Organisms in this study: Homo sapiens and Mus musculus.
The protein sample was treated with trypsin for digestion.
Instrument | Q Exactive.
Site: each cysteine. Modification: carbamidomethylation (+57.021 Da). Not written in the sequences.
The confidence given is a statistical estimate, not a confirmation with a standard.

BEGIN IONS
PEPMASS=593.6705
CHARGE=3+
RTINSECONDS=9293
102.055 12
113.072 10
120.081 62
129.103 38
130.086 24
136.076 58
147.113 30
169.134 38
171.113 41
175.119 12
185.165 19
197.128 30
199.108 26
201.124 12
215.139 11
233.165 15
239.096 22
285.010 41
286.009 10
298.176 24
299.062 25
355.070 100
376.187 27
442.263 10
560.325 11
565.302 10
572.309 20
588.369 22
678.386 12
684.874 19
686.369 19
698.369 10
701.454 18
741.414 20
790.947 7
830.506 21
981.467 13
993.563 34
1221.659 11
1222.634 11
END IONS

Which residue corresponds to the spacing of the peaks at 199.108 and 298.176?
The residue matching the gap of 99.068 is valine (V), residue mass 99.068.

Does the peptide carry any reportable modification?
No, there is none to report.

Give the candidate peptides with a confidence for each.
TPVLFDIYEIKEAIK (firm)

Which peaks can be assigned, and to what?
102.055 immonium E | 120.081 immonium F | 129.103 y1-18 | 130.086 y1-17 | 136.076 immonium Y | 147.113 y1 | 169.134 int(PV-28) | 171.113 a2 | 197.128 int(PV) | 199.108 b2 | 298.176 b3 | 376.187 int(LFD) | 442.263 y4-18 | 572.309 int(PVLFD) | 588.369 y5 | 684.874 y11^2 | 701.454 y6 | 741.414 y12^2 | 790.947 y13^2 | 830.506 y7 | 993.563 y8 | 1221.659 y10